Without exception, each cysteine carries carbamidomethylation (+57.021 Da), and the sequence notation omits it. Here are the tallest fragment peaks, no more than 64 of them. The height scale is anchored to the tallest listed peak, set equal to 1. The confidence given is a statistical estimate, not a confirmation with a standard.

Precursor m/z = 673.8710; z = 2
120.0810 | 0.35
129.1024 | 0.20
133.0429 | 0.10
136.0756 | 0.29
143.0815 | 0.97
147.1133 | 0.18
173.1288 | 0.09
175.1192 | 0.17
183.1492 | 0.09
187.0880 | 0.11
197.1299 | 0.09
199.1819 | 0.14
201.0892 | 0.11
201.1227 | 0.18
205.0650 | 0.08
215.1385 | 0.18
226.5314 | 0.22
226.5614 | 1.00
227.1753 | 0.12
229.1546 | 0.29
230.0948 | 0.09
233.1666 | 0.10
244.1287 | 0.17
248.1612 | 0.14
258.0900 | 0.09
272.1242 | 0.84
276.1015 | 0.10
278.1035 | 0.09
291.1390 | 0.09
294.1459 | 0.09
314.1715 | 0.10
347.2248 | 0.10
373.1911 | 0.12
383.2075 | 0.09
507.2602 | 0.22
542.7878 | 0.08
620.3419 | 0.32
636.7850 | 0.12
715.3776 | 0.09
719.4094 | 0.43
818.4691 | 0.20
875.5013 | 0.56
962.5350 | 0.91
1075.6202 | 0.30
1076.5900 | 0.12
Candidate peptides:
* AAELSGVVLCVTK, very high, 99%
Molecular formula: C58H103N15O19S
Theoretical neutral mass: 1345.7275 Da
Mass error: -0.1 ppm
Matched intensity: 58%
Bonds covered: 11 of 12
Protein match: DRTGG domain-containing protein (CBS1_06275, A0ABX5QS84)
Organism: Fervidobacterium changbaicum
Peak identities:
120.0810 | 0.35 <unassigned>
129.1024 | 0.20 <y1-H2O>
133.0429 | 0.10 <imm C(cam)>
136.0756 | 0.29 <unassigned>
143.0815 | 0.97 <b2>
147.1133 | 0.18 <y1>
173.1288 | 0.09 <int(LS-CO)>
175.1192 | 0.17 <unassigned>
183.1492 | 0.09 <unassigned>
187.0880 | 0.11 <unassigned>
197.1299 | 0.09 <unassigned>
199.1819 | 0.14 <unassigned>
201.0892 | 0.11 <unassigned>
201.1227 | 0.18 <int(LS)>
205.0650 | 0.08 <unassigned>
215.1385 | 0.18 <unassigned>
226.5314 | 0.22 <unassigned>
226.5614 | 1.00 <unassigned>
227.1753 | 0.12 <unassigned>
229.1546 | 0.29 <unassigned>
230.0948 | 0.09 <unassigned>
233.1666 | 0.10 <unassigned>
244.1287 | 0.17 <a3>
248.1612 | 0.14 <y2>
258.0900 | 0.09 <unassigned>
272.1242 | 0.84 <b3>
276.1015 | 0.10 <unassigned>
278.1035 | 0.09 <unassigned>
291.1390 | 0.09 <unassigned>
294.1459 | 0.09 <unassigned>
314.1715 | 0.10 <int(AEL)>
347.2248 | 0.10 <y3>
373.1911 | 0.12 <int(VLC)>
383.2075 | 0.09 <unassigned>
507.2602 | 0.22 <y4>
542.7878 | 0.08 <unassigned>
620.3419 | 0.32 <y5>
636.7850 | 0.12 <unassigned>
715.3776 | 0.09 <unassigned>
719.4094 | 0.43 <y6>
818.4691 | 0.20 <y7>
875.5013 | 0.56 <y8>
962.5350 | 0.91 <y9>
1075.6202 | 0.30 <y10>
1076.5900 | 0.12 <unassigned>

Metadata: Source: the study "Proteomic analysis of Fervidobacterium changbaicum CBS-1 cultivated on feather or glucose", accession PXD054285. This one is from Fervidobacterium changbaicum. The sample: strain: CBS-1; genome: CP026721. Enzyme used for proteolysis: trypsin. What were the spectra measured on? Orbitrap Exploris 480.